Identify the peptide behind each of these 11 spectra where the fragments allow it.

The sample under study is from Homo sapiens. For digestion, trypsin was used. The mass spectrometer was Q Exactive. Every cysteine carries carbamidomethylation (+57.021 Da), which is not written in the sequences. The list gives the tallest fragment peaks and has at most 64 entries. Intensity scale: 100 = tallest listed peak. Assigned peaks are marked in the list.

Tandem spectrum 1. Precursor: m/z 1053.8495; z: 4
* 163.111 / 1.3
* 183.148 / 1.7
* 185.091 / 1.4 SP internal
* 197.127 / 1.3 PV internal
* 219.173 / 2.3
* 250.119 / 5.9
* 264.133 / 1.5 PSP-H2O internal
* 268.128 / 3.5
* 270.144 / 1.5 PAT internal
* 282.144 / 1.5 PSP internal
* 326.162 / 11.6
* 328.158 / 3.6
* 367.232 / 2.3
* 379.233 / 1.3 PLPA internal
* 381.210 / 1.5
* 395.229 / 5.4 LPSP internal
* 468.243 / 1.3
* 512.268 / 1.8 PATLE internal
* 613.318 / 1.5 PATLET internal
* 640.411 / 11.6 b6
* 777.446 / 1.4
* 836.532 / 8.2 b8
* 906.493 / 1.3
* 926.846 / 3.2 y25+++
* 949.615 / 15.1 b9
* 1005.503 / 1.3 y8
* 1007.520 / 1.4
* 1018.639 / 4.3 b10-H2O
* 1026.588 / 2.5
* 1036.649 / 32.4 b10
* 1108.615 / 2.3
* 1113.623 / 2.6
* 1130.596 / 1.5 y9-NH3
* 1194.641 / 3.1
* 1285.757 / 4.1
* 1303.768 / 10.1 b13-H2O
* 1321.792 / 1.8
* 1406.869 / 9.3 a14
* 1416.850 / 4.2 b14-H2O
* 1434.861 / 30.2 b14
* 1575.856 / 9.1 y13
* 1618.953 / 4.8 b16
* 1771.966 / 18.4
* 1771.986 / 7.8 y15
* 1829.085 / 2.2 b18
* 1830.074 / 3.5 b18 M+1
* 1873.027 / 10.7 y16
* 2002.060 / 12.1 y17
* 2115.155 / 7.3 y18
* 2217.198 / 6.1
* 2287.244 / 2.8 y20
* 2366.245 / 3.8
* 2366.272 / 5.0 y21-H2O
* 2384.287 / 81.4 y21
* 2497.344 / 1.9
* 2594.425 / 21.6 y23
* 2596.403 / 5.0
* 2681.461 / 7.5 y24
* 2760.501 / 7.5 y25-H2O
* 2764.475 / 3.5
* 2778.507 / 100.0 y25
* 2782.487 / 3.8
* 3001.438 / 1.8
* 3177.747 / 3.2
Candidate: RLGSLLPVLSPTSLPSPLPATLETPVPAFLK(me)NQEFLQAR
Match confidence: weak, 40%
Not ruled out: something unlisted (weak, 60%)

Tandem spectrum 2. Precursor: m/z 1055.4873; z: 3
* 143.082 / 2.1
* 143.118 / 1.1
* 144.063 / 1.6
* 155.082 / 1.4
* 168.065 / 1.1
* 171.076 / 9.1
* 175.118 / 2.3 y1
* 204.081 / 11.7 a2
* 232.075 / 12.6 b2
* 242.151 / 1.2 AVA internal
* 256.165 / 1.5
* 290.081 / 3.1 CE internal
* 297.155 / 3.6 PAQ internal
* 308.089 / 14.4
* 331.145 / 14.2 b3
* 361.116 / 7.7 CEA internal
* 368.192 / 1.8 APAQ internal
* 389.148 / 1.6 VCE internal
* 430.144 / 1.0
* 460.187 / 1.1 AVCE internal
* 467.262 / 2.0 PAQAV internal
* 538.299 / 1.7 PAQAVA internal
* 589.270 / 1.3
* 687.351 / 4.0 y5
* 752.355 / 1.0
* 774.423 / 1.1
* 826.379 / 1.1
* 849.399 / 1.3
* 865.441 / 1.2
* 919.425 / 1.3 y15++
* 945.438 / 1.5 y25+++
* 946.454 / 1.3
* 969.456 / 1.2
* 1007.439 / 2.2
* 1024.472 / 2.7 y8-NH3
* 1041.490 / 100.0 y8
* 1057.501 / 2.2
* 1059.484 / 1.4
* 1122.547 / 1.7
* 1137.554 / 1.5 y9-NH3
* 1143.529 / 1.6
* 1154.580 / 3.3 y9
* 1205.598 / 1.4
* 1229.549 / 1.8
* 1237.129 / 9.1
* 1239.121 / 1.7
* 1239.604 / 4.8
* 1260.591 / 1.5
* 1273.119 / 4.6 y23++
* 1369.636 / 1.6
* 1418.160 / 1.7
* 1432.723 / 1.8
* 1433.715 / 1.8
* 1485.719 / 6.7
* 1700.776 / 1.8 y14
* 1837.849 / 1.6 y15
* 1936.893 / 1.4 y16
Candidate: CAVCEAPAQAVAVHSQ(deam)DQSIPPCPQTWR
Match confidence: weak, 45%
Not ruled out: CAVCEAPAQAVAVHSQDQ(deam)SIPPCPQTWR (weak, 40%); something unlisted (very weak, 15%)

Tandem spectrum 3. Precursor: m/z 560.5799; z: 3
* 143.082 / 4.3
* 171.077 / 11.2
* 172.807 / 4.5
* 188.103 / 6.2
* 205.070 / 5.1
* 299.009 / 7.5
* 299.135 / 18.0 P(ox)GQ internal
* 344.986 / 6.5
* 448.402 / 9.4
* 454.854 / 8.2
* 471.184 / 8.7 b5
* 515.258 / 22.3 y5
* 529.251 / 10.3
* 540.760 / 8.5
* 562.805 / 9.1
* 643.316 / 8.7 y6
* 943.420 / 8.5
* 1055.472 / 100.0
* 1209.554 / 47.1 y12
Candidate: GDP(ox)GQP(ox)GPP(ox)GEQGP(ox)P(ox)GR
Match confidence: very weak, 35%
Not ruled out: something unlisted (moderate, 65%)

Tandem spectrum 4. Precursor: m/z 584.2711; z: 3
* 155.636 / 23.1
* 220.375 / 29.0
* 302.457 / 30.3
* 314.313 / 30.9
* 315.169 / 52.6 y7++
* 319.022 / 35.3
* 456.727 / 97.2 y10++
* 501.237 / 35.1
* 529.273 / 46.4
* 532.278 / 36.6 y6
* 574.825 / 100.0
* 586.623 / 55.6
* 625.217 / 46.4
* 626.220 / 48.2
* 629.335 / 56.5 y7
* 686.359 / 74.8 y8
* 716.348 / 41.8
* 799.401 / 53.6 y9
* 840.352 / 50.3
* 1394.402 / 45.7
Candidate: GP(ox)P(ox)GPP(ox)GSSGP(ox)P(ox)GPAGATGR
Match confidence: very weak, 20%
Not ruled out: GPP(ox)GP(ox)P(ox)GSSGP(ox)P(ox)GPAGATGR (very weak, 20%); something unlisted (weak, 60%)

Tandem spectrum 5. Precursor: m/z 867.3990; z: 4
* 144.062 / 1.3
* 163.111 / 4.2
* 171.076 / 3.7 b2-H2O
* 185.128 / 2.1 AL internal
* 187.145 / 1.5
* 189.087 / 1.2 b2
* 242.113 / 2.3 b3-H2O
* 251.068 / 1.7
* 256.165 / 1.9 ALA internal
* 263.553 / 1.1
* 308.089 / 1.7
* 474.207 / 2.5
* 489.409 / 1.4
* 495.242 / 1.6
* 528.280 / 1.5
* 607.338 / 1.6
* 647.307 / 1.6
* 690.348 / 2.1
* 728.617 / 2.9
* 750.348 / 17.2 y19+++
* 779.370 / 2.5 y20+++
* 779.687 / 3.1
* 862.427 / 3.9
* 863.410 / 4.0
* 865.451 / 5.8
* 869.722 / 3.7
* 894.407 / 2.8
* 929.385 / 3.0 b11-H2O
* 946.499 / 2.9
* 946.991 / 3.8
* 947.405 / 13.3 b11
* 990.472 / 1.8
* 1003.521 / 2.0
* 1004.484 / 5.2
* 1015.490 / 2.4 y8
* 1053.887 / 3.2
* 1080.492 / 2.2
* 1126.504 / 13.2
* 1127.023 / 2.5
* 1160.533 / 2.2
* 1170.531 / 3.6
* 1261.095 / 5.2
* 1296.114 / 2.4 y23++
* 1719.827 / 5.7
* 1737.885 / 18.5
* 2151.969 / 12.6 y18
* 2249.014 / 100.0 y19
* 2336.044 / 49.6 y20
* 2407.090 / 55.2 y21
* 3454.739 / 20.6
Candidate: TSAGSEGTGQALASPGSCLEEFRASPFLECHGR
Match confidence: strong, 90%

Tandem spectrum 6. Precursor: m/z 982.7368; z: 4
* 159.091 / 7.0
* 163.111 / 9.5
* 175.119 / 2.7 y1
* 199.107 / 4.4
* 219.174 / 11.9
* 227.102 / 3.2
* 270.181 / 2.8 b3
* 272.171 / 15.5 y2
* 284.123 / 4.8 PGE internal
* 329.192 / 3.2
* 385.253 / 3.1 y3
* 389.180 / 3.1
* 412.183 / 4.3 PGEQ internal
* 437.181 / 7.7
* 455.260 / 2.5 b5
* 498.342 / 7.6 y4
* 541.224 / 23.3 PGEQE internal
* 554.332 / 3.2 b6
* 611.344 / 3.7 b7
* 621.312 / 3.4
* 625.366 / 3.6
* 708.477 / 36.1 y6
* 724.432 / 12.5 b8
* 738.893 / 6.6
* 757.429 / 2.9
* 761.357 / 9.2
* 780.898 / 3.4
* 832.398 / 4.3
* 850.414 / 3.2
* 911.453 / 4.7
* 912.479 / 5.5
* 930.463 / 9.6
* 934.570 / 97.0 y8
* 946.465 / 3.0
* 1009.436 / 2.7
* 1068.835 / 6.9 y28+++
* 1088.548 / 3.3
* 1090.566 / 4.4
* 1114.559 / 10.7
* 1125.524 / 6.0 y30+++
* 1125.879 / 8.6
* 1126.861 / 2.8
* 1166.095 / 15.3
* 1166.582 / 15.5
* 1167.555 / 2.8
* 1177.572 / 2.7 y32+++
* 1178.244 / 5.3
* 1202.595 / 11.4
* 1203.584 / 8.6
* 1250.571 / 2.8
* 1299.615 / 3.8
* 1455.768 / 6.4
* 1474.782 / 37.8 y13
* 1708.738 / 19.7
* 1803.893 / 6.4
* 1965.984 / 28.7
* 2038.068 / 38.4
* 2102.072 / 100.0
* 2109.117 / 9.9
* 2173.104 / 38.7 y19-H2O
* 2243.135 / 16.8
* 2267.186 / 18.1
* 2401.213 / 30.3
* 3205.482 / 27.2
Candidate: VVAQGVGIPEDSIFTMADRGECVPGEQEPEPILIPR, carrying a sodium ion in place of a proton (+21.982 Da) at an undetermined site
Match confidence: weak, 40%
Not ruled out: something unlisted (weak, 60%)

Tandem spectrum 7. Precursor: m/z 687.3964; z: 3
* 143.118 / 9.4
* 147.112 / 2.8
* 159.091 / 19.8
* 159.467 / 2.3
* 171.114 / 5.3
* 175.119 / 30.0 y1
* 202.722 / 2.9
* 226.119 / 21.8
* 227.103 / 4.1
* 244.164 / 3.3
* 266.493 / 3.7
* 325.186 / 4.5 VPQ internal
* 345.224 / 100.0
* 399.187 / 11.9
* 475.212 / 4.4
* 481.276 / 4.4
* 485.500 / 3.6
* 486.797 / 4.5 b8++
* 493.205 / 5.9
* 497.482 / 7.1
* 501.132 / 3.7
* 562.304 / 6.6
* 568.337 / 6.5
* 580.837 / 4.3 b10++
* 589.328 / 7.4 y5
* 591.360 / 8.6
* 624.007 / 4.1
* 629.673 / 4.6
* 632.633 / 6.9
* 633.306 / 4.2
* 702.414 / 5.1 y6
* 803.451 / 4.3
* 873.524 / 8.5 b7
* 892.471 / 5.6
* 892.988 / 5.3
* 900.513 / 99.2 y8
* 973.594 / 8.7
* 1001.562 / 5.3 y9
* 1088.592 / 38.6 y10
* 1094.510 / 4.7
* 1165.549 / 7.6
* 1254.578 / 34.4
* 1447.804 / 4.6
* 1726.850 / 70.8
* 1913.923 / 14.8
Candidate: YTK(me)K(me)VPQVSTPTLVEVSR
Match confidence: very weak, 35%
Not ruled out: something unlisted (moderate, 65%)

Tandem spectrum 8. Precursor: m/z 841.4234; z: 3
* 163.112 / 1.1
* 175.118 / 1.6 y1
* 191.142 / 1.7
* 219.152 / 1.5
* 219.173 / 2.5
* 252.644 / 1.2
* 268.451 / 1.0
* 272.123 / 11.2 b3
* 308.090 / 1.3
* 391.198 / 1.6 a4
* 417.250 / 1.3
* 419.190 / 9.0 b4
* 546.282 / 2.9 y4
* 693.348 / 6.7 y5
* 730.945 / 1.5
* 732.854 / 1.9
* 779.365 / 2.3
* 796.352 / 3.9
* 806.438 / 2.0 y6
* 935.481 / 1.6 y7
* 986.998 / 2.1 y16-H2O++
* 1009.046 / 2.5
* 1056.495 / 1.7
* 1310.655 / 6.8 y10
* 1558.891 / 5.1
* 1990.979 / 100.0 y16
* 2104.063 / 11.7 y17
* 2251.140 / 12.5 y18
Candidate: GDVFIPRQPSN(deam)DLFEIFEIER
Match confidence: moderate, 75%
Not ruled out: GDVFIPRQ(deam)PSNDLFEIFEIER (very weak, 15%); GDVFIPR(cit)QPSNDLFEIFEIER (very weak, 10%)

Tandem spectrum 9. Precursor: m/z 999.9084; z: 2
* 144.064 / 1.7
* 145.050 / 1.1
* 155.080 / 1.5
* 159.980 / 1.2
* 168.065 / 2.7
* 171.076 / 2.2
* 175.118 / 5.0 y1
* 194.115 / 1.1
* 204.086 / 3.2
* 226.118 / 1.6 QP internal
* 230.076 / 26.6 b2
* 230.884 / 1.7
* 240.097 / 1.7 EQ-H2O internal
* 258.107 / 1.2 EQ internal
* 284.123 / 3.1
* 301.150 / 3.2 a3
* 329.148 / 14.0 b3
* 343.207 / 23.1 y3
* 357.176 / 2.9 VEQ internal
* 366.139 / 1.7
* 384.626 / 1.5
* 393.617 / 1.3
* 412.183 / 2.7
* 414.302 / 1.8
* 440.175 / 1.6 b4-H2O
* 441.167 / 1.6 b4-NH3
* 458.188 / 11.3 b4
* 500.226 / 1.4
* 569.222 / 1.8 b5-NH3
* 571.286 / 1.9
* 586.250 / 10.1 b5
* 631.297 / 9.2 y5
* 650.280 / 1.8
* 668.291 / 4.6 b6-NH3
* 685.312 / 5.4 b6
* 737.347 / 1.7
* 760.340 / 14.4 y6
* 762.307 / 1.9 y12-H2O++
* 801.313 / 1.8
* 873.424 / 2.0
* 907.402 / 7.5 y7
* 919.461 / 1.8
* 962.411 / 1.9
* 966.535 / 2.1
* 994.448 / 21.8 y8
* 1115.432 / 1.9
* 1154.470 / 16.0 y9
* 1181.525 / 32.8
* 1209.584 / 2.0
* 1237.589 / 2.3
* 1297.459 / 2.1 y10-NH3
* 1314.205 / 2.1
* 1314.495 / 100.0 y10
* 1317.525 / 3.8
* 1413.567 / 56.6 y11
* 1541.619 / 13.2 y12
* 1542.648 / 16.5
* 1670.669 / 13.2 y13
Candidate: NN(deam)VEQVCCSFECQPAR
Match confidence: moderate, 70%
Not ruled out: N(deam)NVEQVCCSFECQPAR (very weak, 30%)

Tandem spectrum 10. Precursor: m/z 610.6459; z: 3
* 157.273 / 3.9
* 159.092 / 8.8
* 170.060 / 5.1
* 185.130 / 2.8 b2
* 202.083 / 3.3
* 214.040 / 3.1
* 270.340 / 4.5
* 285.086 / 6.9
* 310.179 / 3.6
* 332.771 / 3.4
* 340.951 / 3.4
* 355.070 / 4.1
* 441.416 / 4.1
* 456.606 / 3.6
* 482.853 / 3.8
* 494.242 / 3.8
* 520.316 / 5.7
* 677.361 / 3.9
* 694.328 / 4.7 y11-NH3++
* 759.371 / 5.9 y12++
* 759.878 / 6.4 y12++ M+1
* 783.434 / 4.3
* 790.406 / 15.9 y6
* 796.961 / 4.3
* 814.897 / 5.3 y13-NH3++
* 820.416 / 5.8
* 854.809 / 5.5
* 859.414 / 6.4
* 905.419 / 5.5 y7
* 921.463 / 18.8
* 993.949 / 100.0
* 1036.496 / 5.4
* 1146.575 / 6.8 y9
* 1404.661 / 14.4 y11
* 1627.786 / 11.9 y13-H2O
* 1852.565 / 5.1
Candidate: IAQLEEQLDNETK(me)ER
Match confidence: very weak, 20%
Not ruled out: IAQLEEQLDNE(me)TKER (very weak, 10%); IAQLEEQLDNETKE(me)R (very weak, 10%); something unlisted (weak, 60%)

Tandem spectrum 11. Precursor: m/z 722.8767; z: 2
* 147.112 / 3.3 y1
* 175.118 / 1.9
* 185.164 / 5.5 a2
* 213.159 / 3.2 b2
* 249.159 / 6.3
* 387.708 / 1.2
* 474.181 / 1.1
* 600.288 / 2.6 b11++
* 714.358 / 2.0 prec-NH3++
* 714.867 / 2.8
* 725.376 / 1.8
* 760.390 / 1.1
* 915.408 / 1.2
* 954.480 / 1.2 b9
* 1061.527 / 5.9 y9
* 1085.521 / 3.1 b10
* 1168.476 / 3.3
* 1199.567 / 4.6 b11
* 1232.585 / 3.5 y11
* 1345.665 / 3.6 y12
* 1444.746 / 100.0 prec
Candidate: VLGNPK(me)SDEMNVK
Match confidence: weak, 50%
Not ruled out: VLGNPKSDE(me)MNVK (very weak, 20%); VLGNPKSD(me)EMNVK (very weak, 15%); something unlisted (very weak, 15%)